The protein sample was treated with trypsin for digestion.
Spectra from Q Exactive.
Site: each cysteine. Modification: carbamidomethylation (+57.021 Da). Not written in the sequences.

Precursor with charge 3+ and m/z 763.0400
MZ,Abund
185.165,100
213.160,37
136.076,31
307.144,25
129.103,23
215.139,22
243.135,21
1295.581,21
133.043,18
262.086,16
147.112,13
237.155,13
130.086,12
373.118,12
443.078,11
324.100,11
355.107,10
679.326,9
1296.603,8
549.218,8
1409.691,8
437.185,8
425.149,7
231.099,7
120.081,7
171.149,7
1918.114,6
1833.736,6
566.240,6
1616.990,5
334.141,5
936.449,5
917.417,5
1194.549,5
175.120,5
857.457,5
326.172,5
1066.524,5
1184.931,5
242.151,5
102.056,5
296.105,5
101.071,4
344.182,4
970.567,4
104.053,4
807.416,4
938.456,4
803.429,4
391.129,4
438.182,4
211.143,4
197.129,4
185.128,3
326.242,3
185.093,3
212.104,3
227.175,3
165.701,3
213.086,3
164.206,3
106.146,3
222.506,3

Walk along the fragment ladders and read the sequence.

For precursor m/z 763.0400 and charge 3+: neutral mass 2286.098 Da.

From a start of water plus a proton (19.018), the y ions read from the C-terminal end:
y1 147.112: +128.094 = K
y2 307.144: +160.032 = C(+57.02)
y3 438.182: +131.038 = M
y4 566.240: +128.058 = Q
y5 679.326: +113.086 = L/I
y6 807.416: +128.090 = K
y7 936.449: +129.033 = E
y9 1194.549: +258.100 = maybe E + E
y10 1295.581: +101.032 = T
Gap between the last y ion and the whole peptide (MH+): 991.52 = a gap that this step does not resolve

Stepping through the b ions from the N-terminus, beginning from a proton (1.007):
b2 213.160: +212.153 = a gap that could be L/I + V
b3 326.242: +113.082 = L/I

b 326.242 plus y 1295.581 differs from the neutral mass plus two protons by 666.29 = a gap that this step does not resolve

So far the sequence reads [gap 212.153]L[gap 666.29]T[gap 258.100]EKLQMCK, with masses in place of the unread parts. Read L as L or I.

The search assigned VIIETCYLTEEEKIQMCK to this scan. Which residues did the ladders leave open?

VI accounts for the 212.153 gap (calc. 212.152).
ETC[+57.0215]YL accounts for the 666.29 gap (calc. 666.268).
EE accounts for the 258.100 gap (calc. 258.085).
Total: 2286.095 Da calculated, 2286.098 Da from the precursor.

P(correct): 0.99
Fragment annotation:
147.112 y1
307.144 y2
438.182 y3
566.240 y4
679.326 y5
807.416 y6
936.449 y7
1194.549 y9
1295.581 y10
213.160 b2
326.242 b3
129.103 y1-H2O
130.086 y1-NH3
549.218 y4-NH3
185.165 a2
197.129 int. LT-H2O
215.139 int. LT
227.175 int. II
242.151 int. IQ
262.086 int. TC
296.105 int. CY-CO
324.100 int. CY
326.172 int. IET-H2O
344.182 int. IET
373.118 int. ETC-H2O
391.129 int. ETC
425.149 int. TCY
437.185 int. CYL
101.071 imm Q
102.056 imm E
104.053 imm M
133.043 imm C(cam)
136.076 imm Y